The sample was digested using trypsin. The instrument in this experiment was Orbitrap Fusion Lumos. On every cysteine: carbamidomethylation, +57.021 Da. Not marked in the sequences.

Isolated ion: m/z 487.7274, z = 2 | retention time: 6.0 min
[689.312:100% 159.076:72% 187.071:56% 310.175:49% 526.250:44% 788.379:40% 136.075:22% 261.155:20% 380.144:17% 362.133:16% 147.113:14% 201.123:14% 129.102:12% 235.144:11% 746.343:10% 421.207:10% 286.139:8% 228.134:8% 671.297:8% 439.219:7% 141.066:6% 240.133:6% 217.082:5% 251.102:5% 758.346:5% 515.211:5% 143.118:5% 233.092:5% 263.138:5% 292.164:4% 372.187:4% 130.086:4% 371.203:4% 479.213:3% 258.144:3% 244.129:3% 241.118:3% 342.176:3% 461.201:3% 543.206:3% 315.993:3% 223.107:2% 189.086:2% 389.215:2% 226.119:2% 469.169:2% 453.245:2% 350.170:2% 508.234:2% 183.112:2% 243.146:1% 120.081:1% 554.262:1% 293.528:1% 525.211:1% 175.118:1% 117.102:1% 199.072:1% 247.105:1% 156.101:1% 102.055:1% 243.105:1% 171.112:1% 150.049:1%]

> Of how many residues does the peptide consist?
8 amino acid residues.

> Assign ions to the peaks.
689.312 (y5+), 159.076 (a2+), 187.071 (b2+), 310.175 (y2+), 526.250 (y4+), 788.379 (y6+), 136.075 (Y immonium), 380.144 (internal YSE), 362.133 (internal YSE-H2O), 147.113 (y1+), 129.102 (y1-H2O+), 235.144 (internal VY-CO), 421.207 (y3-H2O+), 286.139 (b3+), 671.297 (y5-H2O+), 439.219 (y3+), 217.082 (internal SE), 251.102 (internal YS), 143.118 (internal AV-CO), 233.092 (internal YS-H2O), 263.138 (internal VY), 292.164 (y2-H2O+), 130.086 (y1-NH3+), 479.213 (parent-NH3++), 258.144 (a3+), 543.206 (internal YSEY), 223.107 (internal YS-CO), 189.086 (internal SE-CO), 350.170 (internal VYS), 508.234 (y4-H2O+), 199.072 (internal SE-H2O), 102.055 (E immonium), 171.112 (internal AV)

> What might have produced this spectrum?
DAVYSEYK
Match confidence: 0.99

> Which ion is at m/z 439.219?
The annotation at m/z 439.219 is y3+, which stands for the last 3 residues (EYK), charge 1+.